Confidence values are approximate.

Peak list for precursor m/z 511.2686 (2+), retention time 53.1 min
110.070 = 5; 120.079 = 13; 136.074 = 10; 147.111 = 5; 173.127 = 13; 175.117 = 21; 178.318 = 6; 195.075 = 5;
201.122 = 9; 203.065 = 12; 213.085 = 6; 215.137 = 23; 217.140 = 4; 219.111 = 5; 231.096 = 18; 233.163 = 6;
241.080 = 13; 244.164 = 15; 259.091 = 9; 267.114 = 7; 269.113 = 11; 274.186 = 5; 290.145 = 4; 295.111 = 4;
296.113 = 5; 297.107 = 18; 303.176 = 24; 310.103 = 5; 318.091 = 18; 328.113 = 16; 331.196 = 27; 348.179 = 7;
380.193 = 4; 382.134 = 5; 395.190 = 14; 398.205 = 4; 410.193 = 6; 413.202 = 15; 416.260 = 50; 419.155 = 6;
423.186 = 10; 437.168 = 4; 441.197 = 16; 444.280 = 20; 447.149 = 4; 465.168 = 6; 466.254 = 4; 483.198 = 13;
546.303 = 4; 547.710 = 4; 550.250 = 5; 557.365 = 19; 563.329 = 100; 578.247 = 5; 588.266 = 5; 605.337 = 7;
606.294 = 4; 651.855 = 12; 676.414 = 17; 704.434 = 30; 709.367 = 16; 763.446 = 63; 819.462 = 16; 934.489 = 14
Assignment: EESLFLQR (prob. 0.99)
Modified residues: none | Formula: C45H72N12O15 | Calculated mass: 1020.5240 Da | Matched intensity: 46% | Bond coverage: 6 of 7 | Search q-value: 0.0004
Fragment matches: 120.079 (Imm-F), 173.127 (internal-SL-CO), 175.117 (y1), 201.122 (internal-SL), 231.096 (a2), 241.080 (b2-H2O), 259.091 (b2), 303.176 (y2), 328.113 (b3-H2O), 416.260 (y3), 441.197 (b4-H2O), 546.303 (y4-NH3), 563.329 (y4), 588.266 (b5-H2O), 676.414 (y5), 763.446 (y6)

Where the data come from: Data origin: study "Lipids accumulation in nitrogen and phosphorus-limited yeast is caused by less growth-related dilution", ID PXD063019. Organisms in this study: Yarrowia lipolytica and Rhodotorula toruloides. The sample: strain: IFO0880; material: cells; method: label-free data-dependent acquisition, Orbitrap Fusion Lumos. The digest was prepared with trypsin. The fragments were produced by HCD.